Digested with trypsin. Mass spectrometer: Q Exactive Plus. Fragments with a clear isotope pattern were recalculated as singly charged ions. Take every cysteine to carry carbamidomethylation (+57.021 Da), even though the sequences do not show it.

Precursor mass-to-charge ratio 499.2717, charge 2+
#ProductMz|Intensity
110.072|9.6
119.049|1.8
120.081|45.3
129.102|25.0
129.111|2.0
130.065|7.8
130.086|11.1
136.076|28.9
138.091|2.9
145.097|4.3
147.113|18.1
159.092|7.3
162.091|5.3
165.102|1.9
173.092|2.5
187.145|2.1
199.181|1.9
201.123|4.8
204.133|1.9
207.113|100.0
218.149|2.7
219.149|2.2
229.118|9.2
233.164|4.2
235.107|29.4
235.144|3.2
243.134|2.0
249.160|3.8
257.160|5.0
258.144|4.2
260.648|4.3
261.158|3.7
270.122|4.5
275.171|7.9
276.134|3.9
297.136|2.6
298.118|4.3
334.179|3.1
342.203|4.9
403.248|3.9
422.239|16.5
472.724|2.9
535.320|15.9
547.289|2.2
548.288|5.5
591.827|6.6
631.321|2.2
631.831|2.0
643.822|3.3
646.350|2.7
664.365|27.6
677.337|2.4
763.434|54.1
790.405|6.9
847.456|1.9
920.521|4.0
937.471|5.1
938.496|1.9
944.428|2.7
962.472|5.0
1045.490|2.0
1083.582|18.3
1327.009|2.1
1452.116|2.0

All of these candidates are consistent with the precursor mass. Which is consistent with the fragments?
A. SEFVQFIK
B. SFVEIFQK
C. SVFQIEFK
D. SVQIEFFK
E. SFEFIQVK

Best fit: B

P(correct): 0.99
Peak annotations:
- 147.11: y1
- 275.17: y2
- 422.24: y3
- 535.32: y4
- 664.37: y5
- 763.43: y6
- 235.11: b2
- 334.18: b3
- 129.10: y1-H2O
- 130.09: y1-NH3
- 257.16: y2-H2O
- 258.14: y2-NH3
- 646.35: y5-H2O
- 207.11: a2
- 201.12: internal-VE-CO
- 229.12: internal-VE
- 233.16: internal-IF-CO
- 243.13: internal-EI
- 261.16: internal-IF
- 276.13: internal-FQ
- 342.20: internal-VEI
- 120.08: imm. F